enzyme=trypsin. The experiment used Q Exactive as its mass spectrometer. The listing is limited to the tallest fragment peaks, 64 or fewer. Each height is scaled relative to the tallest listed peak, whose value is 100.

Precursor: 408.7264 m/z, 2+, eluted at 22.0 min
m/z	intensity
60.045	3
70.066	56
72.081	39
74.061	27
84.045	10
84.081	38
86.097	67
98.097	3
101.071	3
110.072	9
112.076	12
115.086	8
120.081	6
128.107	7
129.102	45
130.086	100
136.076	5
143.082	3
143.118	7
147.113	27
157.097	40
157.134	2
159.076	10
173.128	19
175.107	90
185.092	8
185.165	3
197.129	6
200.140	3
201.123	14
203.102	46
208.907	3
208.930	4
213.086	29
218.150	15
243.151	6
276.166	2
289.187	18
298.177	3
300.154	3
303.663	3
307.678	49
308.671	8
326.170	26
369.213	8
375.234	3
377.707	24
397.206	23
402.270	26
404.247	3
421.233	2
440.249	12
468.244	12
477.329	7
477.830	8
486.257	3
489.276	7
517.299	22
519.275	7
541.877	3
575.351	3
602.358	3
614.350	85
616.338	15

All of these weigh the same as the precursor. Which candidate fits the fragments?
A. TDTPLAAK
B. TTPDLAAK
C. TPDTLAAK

Final answer: B, TTPDLAAK. Looking at matched b and y ions, we get 4 for A, 9 for B and 4 for C.

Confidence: near certain, 99%
Matched peaks: imm(P) (70.066), a1 (74.061), imm(K-NH3) (84.081), imm(L/I) (86.097), internal-AA-CO (115.086), y1-H2O (129.102), y1-NH3 (130.086), internal-AA (143.082), y1 (147.113), a2 (175.107), b2-H2O (185.092), y2-H2O (200.140), y2-NH3 (201.123), b2 (203.102), internal-PD (213.086), y2 (218.150), y3 (289.187), b3 (300.154), y6²⁺ (307.678), internal-PDL (326.170), internal-PDLA (397.206), y4 (402.270), internal-PDLAA (468.244), y5 (517.299), y6 (614.350)